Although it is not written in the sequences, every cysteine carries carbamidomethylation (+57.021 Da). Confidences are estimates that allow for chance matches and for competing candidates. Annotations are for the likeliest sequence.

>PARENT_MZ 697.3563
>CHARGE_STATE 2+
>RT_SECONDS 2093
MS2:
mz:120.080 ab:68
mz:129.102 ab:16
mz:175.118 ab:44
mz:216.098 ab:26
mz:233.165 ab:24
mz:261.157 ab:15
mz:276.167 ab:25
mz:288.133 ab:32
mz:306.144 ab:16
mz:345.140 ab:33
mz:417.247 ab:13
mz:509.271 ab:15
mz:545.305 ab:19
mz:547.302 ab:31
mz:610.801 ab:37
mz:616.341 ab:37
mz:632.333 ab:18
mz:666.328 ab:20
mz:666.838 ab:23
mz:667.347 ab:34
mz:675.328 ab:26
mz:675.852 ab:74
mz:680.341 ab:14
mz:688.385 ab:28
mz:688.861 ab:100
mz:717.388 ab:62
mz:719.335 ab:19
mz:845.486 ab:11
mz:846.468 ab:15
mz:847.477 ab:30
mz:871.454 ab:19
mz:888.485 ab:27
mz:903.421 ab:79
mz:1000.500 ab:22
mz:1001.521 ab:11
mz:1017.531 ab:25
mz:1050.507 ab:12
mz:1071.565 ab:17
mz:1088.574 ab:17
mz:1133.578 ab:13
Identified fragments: 175.118 -> y1, 417.247 -> y3, 545.305 -> y4, 616.341 -> y5, 717.388 -> y6, 888.485 -> y7, 1017.531 -> y8, 509.271 -> y8(2+), 1088.574 -> y9, 306.144 -> b3, 871.454 -> y7-NH3, 1000.500 -> y8-NH3, 288.133 -> b3-H2O, 120.080 -> F immonium
Proposed peptides:
1. ASFAEK(carb)TAQLER: 0.90
Modified residues: carbamylation on K6 | Chemical formula: C59H96N18O21 | Calculated mass: 1392.6997 Da | Error: -1.2 ppm | Bonds covered: 8 of 11 | Protein: Plectin (PLEC, Q15149) | Organism: Homo sapiens | Neutral mass: 1392.698 Da | Residues whose order the peaks leave open: A1-F3, L10-E11

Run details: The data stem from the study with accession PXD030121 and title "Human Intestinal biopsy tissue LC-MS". The sample is from Homo sapiens. Cleavage enzyme: trypsin. Fragmentation: HCD; instrument: Orbitrap Exploris 480.